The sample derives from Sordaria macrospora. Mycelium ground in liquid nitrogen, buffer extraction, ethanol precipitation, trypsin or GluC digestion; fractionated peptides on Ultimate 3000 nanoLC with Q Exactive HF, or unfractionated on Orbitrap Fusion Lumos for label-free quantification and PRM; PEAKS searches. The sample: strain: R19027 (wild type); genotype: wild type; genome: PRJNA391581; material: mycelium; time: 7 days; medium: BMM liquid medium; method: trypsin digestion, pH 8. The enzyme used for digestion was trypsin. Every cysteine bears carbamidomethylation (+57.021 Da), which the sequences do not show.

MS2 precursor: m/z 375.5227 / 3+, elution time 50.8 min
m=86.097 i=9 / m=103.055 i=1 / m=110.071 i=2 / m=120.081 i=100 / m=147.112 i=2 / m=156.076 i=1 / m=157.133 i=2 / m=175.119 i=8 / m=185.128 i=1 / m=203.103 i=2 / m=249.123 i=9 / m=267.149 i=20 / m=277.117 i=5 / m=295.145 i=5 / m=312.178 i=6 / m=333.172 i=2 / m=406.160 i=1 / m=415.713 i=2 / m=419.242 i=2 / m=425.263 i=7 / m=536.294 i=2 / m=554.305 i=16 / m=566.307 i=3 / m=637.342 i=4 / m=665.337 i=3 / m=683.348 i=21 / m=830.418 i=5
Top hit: FFFEEIHR (0.99)
Mods: none | Elemental formula: C55H73N13O13 | Precursor mass error: +1.1 ppm | Share of listed intensity explained: 93% | Protein match: Uroporphyrinogen decarboxylase (SMACR_04821, A0A8S8ZYJ6) | Residues: 385-392 | Residues the ladder does not order: none
Fragment matches: immonium L/I 86.097 | immonium H 110.071 | immonium F 120.081 | y1 175.119 | FE-CO internal 249.123 | a2 267.149 | FE internal 277.117 | b2 295.145 | y2 312.178 | y5-H2O++ 333.172 | FEE internal 406.160 | y6++ 415.713 | y3 425.263 | y4-H2O 536.294 | y4 554.305 | y5-H2O 665.337 | y5 683.348 | y6 830.418